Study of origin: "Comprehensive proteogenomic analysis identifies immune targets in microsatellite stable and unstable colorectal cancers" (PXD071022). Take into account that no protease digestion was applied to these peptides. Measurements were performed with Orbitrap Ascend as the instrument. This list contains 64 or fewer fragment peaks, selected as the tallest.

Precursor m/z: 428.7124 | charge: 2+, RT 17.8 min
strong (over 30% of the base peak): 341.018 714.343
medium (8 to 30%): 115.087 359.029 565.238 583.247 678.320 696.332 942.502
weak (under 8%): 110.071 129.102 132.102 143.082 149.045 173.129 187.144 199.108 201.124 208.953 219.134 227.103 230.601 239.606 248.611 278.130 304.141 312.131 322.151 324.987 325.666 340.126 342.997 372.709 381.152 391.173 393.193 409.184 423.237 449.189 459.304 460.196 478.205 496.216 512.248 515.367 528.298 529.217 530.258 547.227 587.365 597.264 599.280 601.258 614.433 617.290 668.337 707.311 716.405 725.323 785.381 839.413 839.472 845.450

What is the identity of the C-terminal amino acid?
Leucine or isoleucine [L/I].

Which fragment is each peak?
132.10	y1
219.13	y2
530.26	y5
617.29	y6
714.34	y7
785.38	y8
143.08	b2
725.32	b8
201.12	y2-H2O
512.25	y5-H2O
599.28	y6-H2O
696.33	y7-H2O
707.31	b8-H2O
115.09	a2
304.14	internal PSH-H2O
312.13	internal SHS
322.15	internal PSH
409.18	internal PSHS
496.22	internal PSHSS
583.25	internal PSHSSS
110.07	imm(H)

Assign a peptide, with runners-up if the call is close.
AAPSHSSSL
Conf.: confident
Not ruled out: -
Probably mixed in: KTIPEEQVRGK/3 at m/z 428.91, with y4 459.30, y5 587.37, y6 716.41, y7 845.45, y8 942.50